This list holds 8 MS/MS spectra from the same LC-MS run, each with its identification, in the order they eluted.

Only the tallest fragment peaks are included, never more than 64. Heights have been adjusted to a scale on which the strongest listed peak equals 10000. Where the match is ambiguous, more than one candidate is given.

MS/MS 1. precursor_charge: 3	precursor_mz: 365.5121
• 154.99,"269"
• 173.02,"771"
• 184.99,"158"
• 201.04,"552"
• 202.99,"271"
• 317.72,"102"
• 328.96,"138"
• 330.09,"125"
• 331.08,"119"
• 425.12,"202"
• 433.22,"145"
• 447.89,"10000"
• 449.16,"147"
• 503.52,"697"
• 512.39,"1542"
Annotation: y7²⁺ 447.89, y8²⁺ +E 512.39, b2 +AE 201.04, a2 173.02
Rank 1: AEYRAAERE
Assignment confidence: high, 90%
Mass error: -0.7 ppm
Order not shown by the fragments: Y3-E9

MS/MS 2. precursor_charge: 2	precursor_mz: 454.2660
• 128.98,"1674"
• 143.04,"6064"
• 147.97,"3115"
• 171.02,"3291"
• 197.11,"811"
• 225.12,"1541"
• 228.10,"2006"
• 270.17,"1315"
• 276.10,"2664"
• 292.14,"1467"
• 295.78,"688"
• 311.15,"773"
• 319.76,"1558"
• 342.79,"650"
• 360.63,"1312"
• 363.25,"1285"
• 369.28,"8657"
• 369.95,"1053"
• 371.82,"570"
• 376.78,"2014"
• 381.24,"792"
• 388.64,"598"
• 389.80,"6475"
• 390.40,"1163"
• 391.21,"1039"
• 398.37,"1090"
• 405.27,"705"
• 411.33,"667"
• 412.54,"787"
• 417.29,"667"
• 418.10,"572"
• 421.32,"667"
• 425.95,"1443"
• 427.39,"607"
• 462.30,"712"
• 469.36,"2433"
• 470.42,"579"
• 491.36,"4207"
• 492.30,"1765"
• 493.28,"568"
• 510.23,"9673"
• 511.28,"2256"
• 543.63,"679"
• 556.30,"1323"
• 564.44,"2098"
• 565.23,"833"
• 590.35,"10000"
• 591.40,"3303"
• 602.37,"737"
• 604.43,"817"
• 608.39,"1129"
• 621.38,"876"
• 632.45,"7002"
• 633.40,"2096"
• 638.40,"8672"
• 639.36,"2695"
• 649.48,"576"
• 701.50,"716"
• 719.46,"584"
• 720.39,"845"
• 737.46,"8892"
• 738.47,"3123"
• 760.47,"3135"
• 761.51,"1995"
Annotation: y1 +E 147.97, y2 +K 276.10, y4 +AY 510.23, y5 +K 638.40, y5²⁺ 319.76, y6 +V 737.46, y6²⁺ 369.28, y7²⁺ +I 425.95, b2 +GI 171.02, b3 +V 270.17, b4 +K 398.37, b5 +A 469.36, b6 +Y 632.45, b7 +K 760.47, y5-NH3 621.38, y6-H2O 719.46, y6-NH3 720.39, b4-NH3 381.24, a2 143.04, a6 604.43, b5 13C 470.42, y4 13C 511.28, b6 13C 633.40, y5 13C 639.36, y6 13C 738.47, b7 13C 761.51
Rank 1: GIVKAYKE
Assignment confidence: very high, 99%
Mass error: -0.0 ppm
Order not shown by the fragments: none

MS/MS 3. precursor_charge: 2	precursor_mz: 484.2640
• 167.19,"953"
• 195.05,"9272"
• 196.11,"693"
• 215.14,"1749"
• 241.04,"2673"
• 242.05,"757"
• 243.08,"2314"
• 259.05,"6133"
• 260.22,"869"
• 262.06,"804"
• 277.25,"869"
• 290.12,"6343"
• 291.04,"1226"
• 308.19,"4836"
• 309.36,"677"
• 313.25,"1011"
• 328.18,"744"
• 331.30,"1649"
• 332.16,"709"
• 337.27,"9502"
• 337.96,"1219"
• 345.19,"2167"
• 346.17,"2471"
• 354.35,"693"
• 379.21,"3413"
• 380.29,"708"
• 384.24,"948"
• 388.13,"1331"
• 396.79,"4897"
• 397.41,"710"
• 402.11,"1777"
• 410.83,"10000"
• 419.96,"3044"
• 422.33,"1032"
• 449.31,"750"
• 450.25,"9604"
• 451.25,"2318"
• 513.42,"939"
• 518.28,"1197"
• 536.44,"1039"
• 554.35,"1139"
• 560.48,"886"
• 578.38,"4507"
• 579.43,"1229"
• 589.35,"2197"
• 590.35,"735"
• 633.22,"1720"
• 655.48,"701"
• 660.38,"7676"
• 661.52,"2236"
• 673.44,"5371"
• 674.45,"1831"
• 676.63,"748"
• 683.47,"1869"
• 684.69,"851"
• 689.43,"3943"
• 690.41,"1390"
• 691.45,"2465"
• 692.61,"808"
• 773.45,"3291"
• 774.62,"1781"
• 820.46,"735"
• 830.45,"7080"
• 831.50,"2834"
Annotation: y2 +EE 277.25, y4 +KL 518.28, y5 +A 589.35, y6 +A 660.38, y7 +I 773.45, y8 +G 830.45, b2 +HG 195.05, b3 +I 308.19, b4 +A 379.21, b5 +A 450.25, b6 +K 578.38, b7 +L 691.45, b8 +E 820.46, b8²⁺ 410.83, b7-H2O 673.44, a2 167.19, b3-H2O or b6²⁺ 290.12, b4 13C 380.29, b5 13C 451.25, b6 13C 579.43, y5 13C 590.35, y6 13C 661.52, b7 13C 692.61, y7 13C 774.62, y8 13C 831.50
Rank 1: HGIAAKLEE
Assignment confidence: very high, 99%
Mass error: +0.0 ppm
Order not shown by the fragments: none

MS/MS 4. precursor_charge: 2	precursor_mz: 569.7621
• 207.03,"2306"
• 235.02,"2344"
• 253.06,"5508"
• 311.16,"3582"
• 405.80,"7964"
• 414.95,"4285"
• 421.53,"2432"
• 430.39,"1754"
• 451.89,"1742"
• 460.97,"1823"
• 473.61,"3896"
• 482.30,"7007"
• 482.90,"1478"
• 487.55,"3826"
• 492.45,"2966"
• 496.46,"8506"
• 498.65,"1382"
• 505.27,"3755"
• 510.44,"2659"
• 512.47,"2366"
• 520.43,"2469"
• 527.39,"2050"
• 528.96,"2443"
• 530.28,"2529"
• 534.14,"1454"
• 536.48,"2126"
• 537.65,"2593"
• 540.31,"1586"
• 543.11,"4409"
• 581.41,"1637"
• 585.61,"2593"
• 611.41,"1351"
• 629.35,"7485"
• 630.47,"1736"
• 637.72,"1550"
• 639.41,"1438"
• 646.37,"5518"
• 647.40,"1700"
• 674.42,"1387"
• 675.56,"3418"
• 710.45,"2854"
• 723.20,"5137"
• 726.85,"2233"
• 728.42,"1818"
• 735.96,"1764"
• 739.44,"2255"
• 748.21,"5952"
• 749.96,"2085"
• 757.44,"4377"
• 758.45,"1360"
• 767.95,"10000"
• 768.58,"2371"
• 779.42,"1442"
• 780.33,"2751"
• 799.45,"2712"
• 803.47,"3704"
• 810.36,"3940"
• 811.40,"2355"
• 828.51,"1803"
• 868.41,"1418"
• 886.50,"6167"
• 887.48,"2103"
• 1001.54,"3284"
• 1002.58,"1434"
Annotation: y2 +YE 311.16, y4 +KA 510.44, y5 +A 581.41, y6 +F 728.42, y7 +A 799.45, y8 +S 886.50, y9 +D 1001.54, b2 +HD 253.06, b6 629.35, b7 +K 757.44, b8 +A 828.51, b8²⁺ 414.95, b9²⁺ +Y 496.46, y6-H2O 710.45, b5-H2O 540.31, b6-H2O 611.41, b7-H2O 739.44, a5 530.28, b6 13C 630.47, b7 13C 758.45, y8 13C 887.48, y9 13C 1002.58
Rank 1: HDSAFAKAYE
Assignment confidence: very high, 99%
Mass error: +0.5 ppm
Order not shown by the fragments: none

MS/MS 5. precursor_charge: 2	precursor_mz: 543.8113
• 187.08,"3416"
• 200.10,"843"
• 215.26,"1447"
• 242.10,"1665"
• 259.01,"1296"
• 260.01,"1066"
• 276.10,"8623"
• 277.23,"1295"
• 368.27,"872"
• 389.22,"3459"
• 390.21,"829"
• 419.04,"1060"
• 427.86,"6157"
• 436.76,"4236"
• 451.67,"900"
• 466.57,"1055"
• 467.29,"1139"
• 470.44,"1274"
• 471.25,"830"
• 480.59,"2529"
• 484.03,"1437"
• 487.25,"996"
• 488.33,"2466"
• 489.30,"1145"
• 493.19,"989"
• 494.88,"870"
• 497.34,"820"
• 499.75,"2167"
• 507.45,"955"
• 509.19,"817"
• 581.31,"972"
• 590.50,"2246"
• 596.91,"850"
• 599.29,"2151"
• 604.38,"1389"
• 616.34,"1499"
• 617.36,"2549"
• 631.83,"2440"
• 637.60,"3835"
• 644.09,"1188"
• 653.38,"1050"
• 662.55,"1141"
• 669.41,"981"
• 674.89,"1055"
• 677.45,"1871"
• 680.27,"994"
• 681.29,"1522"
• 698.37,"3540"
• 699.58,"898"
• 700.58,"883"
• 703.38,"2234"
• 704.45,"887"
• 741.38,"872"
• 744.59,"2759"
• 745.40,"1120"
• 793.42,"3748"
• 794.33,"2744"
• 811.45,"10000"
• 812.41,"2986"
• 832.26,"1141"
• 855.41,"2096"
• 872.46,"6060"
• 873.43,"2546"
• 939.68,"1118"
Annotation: y2 +KE 276.10, y3 +I 389.22, y4 +V 488.33, y5 +Q 616.34, y7 +QQ 872.46, y7²⁺ 436.76, b2 +TL 215.26, b5 +QQQ 599.29, b6 +V 698.37, b7 +I 811.45, y7-NH3 855.41, b5-H2O 581.31, b6-H2O 680.27, b6-NH3 681.29, b7-H2O 793.42, a2 187.08, y3 13C 390.21, b7 13C 812.41, y7 13C 873.43
Rank 1: TLQQQVIKE
Assignment confidence: very high, 99%
Mass error: -0.0 ppm
Order not shown by the fragments: T1-L2, K8-E9

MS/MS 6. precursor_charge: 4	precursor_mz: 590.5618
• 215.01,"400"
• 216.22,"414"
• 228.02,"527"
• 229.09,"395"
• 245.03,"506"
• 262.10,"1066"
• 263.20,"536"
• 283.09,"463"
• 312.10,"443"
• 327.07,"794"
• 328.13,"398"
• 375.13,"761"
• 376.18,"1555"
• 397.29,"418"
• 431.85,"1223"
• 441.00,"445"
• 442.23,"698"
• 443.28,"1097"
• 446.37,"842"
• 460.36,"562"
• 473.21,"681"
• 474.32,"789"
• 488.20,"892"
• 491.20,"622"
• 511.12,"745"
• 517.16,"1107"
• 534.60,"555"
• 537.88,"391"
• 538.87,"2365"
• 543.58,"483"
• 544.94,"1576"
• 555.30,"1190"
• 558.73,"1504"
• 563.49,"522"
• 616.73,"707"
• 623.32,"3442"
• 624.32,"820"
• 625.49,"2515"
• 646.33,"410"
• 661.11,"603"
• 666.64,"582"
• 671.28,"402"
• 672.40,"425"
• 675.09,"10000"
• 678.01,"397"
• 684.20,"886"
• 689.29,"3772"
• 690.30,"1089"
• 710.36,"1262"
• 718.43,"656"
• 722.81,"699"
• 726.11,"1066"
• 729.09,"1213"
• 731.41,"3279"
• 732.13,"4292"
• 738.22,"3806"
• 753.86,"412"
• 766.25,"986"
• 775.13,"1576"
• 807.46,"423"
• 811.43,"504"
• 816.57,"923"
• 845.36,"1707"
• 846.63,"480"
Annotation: y5 623.32, y6 +S 710.36, y7 +T 811.43, b14²⁺ 625.49, b15²⁺ +V 675.09, b16²⁺ +L 731.41, b16³⁺ 488.20, b17²⁺ +S 775.13, b17³⁺ 517.16, b23³⁺ 738.22, b18-H2O²⁺ 816.57, y5 13C 624.32
Rank 1: AVKAATNGGAHGTLVLSTSPKSYE
Assignment confidence: high, 90%
Mass error: +0.1 ppm
Order not shown by the fragments: A1-L14, P20-Y23

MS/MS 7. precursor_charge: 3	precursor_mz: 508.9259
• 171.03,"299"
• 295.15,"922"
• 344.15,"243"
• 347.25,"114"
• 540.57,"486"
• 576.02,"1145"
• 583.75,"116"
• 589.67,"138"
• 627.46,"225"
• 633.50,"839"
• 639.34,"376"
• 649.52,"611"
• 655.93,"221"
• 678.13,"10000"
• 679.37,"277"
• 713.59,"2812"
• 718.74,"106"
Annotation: y8²⁺ 540.57, y9²⁺ +A 576.02, y10²⁺ +F 649.52, y11²⁺ +G 678.13, y12²⁺ +A 713.59, b2 +VA 171.03
Rank 1: VAGFAPYERRVME
Assignment confidence: high, 90%
Mass error: +0.3 ppm
Order not shown by the fragments: P6-E13

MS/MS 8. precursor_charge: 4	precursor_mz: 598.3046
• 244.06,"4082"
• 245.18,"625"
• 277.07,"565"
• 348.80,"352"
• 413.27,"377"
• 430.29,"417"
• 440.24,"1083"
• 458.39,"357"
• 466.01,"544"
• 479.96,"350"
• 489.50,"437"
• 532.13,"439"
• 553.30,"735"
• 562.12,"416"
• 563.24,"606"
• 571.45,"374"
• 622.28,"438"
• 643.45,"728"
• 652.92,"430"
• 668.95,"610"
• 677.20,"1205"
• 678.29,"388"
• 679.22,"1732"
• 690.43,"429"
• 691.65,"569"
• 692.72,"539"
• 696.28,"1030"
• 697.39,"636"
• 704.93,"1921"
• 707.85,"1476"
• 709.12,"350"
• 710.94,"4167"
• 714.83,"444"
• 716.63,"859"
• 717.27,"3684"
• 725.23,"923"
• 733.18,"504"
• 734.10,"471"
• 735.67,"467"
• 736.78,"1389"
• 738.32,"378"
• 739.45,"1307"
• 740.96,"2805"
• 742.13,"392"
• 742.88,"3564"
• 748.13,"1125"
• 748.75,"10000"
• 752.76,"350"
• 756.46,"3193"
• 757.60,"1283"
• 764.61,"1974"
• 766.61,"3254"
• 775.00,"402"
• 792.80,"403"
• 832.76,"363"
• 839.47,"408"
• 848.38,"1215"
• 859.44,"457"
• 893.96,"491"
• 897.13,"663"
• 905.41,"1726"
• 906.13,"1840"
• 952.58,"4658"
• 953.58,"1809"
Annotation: y13²⁺ 717.27, y14²⁺ +V 766.61, y15²⁺ +Y 848.38, y16²⁺ +D 905.41, y20³⁺ 740.96, y21³⁺ +A 764.61, b4 413.27, b7 +PAD 696.28, b8 +Y 859.44, b19³⁺ 677.20, b20³⁺ +T 710.94, b21³⁺ +I 748.75, b12²⁺ or b7-NH3 679.22, b13²⁺ or y13-H2O²⁺ 707.85
Rank 1: VAKNPADYVERIGGNSNKDTIE
Assignment confidence: very high, 99%
Mass error: +0.8 ppm
Order not shown by the fragments: K3-N4, P5-A6, E10-D19

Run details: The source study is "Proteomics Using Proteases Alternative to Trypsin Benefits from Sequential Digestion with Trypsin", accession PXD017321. Organism of origin: Schizosaccharomyces pombe OY26. Sample conditions: strain: oy26; material: whole cell lysate; extract: in-gel digest with GluC. Protease for the digest: Glu-C. Fragmentation was carried out by CID, with LTQ Orbitrap Elite as the instrument. MS2 resolution: low (0.5 m/z tolerance).